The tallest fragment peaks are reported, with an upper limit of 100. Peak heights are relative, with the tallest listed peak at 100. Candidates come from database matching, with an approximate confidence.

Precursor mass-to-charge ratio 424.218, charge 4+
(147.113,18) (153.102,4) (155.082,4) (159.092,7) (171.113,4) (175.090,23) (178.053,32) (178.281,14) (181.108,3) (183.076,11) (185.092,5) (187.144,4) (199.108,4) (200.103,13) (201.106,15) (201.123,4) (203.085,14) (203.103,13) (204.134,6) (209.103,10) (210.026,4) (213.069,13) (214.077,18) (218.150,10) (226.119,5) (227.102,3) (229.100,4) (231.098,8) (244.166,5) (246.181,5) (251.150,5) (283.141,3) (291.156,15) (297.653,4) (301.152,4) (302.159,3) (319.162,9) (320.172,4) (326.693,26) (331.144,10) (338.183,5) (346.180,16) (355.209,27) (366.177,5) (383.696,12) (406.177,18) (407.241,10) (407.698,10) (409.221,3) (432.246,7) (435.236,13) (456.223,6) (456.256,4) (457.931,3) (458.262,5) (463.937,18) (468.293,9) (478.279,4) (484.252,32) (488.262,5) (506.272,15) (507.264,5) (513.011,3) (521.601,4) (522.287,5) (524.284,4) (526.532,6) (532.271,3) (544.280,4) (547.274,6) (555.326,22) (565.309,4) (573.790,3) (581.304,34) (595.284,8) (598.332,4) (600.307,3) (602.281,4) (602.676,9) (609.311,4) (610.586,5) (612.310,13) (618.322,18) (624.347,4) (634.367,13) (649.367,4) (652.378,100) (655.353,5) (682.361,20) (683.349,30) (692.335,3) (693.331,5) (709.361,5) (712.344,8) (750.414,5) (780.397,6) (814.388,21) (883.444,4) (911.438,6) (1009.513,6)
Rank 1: MAQPRTEPMPSLHAK
Match probability: 0.99
Mods: none | Chemical formula: C72H120N22O21S2 | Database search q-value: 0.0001 | Protein: AF4/FMR2 family member 1 (AFF1, P51825) | Residues: 135-149 | Species: Homo sapiens | Residues the ladder does not order: M1-A2, P4-T6
Ions assigned:
147.113  y1
175.090  a2
201.123  y2-NH3
203.085  b2
218.150  y2
326.693  y6(2+)
331.144  b3
338.183  y3-NH3
355.209  y3
383.696  y7-NH3(2+)
407.698  b7(2+)
409.221  internal SLHA
435.236  internal PSLH
456.223  b8(2+)
468.293  y4
484.252  internal PRTE
506.272  internal PSLHA
547.274  y10-NH3(2+)
555.326  y5
581.304  internal PRTEP
634.367  y6-H2O
652.378  y6
682.361  y12(2+)
712.344  internal PRTEPM
814.388  b7
883.444  a8
911.438  b8
1009.513  y9

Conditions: The study's record names Homo sapiens and Mus musculus. Conditions of this sample: genotype: JMJD5 wild type. Proteins were proteolysed with trypsin. For these measurements the instrument was Orbitrap Fusion Lumos and fragmentation was done by HCD.